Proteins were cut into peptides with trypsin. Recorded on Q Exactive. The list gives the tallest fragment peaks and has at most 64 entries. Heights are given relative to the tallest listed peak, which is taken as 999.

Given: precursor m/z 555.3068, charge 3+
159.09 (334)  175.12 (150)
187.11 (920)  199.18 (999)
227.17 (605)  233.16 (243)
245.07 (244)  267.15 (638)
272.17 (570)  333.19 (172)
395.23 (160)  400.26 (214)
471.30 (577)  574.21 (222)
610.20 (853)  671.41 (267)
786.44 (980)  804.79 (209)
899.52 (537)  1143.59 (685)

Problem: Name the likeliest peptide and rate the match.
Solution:
1. ILFFDELDSLAPKR (near certain, 99%)

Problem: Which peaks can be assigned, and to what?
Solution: y1 at 175.12, y3 at 400.26, y4 at 471.30, y6 at 671.41, y7 at 786.44, y8 at 899.52, y10 at 1143.59, b2 at 227.17, a2 at 199.18, int(DE) at 245.07